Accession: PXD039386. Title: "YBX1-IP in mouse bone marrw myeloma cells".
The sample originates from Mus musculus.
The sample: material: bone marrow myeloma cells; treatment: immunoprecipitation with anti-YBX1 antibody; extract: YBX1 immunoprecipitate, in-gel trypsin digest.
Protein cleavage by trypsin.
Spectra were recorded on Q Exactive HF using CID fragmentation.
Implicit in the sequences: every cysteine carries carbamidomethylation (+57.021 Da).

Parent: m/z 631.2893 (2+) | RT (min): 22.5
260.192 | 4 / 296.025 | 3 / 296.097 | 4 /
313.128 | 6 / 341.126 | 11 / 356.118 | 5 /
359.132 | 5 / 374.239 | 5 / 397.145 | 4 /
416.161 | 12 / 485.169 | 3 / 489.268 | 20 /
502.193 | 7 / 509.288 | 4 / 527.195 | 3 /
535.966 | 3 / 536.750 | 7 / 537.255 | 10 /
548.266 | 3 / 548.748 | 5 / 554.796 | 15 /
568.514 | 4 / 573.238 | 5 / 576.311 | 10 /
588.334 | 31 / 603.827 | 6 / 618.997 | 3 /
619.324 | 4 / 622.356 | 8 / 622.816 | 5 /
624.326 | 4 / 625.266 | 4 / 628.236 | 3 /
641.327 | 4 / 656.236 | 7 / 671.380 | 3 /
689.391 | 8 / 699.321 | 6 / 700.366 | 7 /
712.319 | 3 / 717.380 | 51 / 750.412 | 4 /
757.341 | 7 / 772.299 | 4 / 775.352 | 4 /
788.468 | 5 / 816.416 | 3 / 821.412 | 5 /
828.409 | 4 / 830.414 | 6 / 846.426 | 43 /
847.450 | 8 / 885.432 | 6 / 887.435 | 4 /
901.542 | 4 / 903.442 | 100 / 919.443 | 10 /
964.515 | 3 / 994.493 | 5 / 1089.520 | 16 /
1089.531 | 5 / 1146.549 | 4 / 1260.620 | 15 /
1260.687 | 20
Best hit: N[+0.9840]GWGEEVDQVK (prob. 0.99)
Monoisotopic mass: 1260.5622 Da
Error: +1.4 ppm
Backbone bonds with an ion: 8 of 10
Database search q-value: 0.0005
Protein match: Trinucleotide repeat-containing gene 6B protein (Tnrc6b, Q8BKI2)
Residues: 784-794
Species: Mus musculus
Precursor neutral mass: 1260.564 Da
Assignments: 374.239: y3, 489.268: y4, 588.334: y5, 717.380: y6, 846.426: y7, 903.442: y8, 1089.520: y9, 1146.549: y10, 359.132: b3, 416.161: b4, 828.409: y7-H2O, 885.432: y8-H2O, 536.750: y9-NH3²⁺, 341.126: b3-H2O, 527.195: b5-H2O, 656.236: b6-H2O, 502.193: int. WGEE